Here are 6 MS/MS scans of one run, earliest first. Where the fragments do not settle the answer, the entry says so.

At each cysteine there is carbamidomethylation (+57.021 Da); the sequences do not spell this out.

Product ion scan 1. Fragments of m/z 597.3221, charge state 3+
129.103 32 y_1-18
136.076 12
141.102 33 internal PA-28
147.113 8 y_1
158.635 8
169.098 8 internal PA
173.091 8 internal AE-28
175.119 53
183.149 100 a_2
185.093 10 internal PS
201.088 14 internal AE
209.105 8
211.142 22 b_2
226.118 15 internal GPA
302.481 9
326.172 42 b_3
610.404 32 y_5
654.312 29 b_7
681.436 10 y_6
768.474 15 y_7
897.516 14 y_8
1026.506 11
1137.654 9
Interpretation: PIDPSSGPAAESAPRPLK (confidence 0.90)
Modifications: none; Calculated monoisotopic mass: 1788.9370 Da; Error: +4.2 ppm; Intensity explained: 78%; Cleavages seen: 8 of 17; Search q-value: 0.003

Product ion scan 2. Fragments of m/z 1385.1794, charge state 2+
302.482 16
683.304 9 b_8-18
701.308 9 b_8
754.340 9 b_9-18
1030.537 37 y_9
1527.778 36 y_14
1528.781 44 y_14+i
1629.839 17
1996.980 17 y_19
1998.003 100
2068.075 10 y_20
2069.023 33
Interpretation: GADETAGVAPEAATPEVTAPQGPVTFER as its M+1 isotope (confidence 0.60) or anything else (confidence 0.40)

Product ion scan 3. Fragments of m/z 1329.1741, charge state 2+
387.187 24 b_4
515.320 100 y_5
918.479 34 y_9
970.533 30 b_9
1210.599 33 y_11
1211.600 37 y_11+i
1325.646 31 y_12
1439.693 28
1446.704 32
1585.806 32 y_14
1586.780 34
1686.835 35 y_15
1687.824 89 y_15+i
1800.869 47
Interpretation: VDATINDKLTFLDYETTNSPTGLK as its M+1 isotope (confidence 0.90)
Modifications: none; Calculated monoisotopic mass: 2655.3279 Da; Intensity explained: 76%; Cleavages seen: 7 of 23; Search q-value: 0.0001

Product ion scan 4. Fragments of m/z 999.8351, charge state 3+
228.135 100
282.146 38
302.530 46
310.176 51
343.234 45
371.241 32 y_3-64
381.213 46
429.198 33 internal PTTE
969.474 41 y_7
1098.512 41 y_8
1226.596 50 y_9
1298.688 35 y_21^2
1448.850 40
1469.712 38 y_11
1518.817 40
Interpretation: DSPTTEVLLEESILGWKEYELELM[Oxidation]R as its M+1 isotope (confidence 0.60) or anything else (confidence 0.40)

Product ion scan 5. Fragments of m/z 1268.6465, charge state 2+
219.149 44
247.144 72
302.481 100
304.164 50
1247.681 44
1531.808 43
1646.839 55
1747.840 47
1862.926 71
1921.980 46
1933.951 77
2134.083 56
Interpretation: unassigned

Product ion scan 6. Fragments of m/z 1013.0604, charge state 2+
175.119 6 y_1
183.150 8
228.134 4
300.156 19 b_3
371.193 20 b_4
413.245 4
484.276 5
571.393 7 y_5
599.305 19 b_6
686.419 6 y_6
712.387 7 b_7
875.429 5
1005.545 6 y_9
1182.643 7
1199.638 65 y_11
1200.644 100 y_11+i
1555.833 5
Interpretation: DALAVELLPPGFDDALLVR as its M+1 isotope (confidence 0.99)
Modifications: none; Calculated monoisotopic mass: 2023.0990 Da; Intensity explained: 87%; Cleavages seen: 9 of 18; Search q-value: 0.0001

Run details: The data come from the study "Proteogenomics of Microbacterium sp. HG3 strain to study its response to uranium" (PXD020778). organism=Microbacterium sp. Sample conditions: strain: HG3. Proteins were digested with trypsin. Spectra from Q Exactive HF.